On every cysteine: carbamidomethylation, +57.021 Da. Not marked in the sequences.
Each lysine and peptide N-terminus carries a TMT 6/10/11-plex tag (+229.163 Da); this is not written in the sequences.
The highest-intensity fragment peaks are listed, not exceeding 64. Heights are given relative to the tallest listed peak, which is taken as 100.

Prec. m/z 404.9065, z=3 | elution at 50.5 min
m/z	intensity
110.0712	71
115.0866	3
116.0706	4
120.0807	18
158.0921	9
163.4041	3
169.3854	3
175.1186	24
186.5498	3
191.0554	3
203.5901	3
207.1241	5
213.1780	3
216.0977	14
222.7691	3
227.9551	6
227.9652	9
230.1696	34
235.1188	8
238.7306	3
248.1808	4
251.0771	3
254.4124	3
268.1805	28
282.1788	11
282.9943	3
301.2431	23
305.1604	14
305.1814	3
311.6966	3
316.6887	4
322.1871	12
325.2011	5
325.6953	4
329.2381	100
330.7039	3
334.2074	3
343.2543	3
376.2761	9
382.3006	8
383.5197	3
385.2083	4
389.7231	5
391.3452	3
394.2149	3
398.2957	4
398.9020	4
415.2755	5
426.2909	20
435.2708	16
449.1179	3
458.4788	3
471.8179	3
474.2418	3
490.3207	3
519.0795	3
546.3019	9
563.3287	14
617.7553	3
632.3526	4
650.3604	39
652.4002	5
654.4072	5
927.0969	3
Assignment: VPHSQIFR (99%)
Bonds covered: 7 of 7
Observed mass: 1211.698 Da
Peak assignments: 175.1186: y1, 322.1871: y2, 435.2708: y3, 563.3287: y4, 650.3604: y5, 394.2149: y6++, 329.2381: b1, 426.2909: b2, 282.1788: b3++, 325.6953: b4++, 389.7231: b5++, 158.0921: y1-NH3, 305.1604: y2-NH3, 546.3019: y4-NH3, 632.3526: y5-H2O, 385.2083: y6-H2O++, 316.6887: b4-H2O++, 301.2431: a1, 398.2957: a2, 398.9020: precursor-H2O+++, 207.1241: int PH-CO, 216.0977: int SQ, 235.1188: int PH, 110.0712: Imm-H, 120.0807: Imm-F, 230.1696: cleaved tag

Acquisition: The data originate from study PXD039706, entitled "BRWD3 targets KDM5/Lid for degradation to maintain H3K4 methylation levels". Taxonomy: Drosophila melanogaster. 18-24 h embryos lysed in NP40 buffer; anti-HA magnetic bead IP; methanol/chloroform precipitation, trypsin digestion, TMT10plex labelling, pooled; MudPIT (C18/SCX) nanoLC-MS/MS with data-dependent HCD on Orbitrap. The protein sample was treated with trypsin for digestion. Fragment spectra were generated by HCD and measured on Orbitrap Fusion.